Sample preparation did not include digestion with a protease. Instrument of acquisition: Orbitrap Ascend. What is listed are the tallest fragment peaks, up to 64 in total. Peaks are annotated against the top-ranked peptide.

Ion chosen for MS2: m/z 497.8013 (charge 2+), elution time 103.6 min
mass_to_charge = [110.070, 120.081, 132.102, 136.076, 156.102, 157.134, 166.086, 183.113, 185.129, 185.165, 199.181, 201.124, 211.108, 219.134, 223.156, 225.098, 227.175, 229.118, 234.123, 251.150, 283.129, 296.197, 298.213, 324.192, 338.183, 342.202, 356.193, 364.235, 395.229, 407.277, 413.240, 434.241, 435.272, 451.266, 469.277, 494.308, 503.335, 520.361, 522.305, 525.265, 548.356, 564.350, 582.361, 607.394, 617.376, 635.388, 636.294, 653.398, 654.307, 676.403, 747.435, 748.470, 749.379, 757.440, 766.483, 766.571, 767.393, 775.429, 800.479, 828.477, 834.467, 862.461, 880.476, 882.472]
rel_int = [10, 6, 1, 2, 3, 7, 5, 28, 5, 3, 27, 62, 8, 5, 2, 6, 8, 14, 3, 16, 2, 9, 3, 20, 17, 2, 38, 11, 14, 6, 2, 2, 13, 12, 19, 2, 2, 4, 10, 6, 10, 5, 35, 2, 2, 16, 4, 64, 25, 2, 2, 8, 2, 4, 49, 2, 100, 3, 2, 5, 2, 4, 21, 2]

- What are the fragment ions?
  y1	132.102
y2	219.134
y3	356.193
y4	469.277
y5	582.361
y6	653.398
y7	766.483
b2	229.118
b3	342.202
b4	413.240
y3-H2O	338.183
y4-H2O	451.266
y5-H2O	564.350
y6-H2O	635.388
y7-H2O	748.470
b2-H2O	211.108
b3-H2O	324.192
b4-H2O	395.229
a2	201.124
int. IA-CO	157.134
int. IA	185.129
int. LL-CO	199.181
int. LH-CO	223.156
int. HS	225.098
int. LL	227.175
int. LH	251.150
int. IAL	298.213
int. LLH	364.235
int. ALLH	435.272
imm. H	110.070

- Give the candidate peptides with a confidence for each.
  EVIALLHSL
ID confidence: 0.99

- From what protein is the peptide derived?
  Probable E3 ubiquitin-protein ligase HECTD4 (HECTD4, Q9Y4D8), residues 1664 to 1672.

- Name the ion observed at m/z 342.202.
  You are looking at b3 at m/z 342.202, which corresponds to the first 3 residues (EVI), charge 1+.

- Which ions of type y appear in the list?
  y1, y2, y3, y4, y5, y6 and y7.

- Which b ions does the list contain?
  b2, b3 and b4.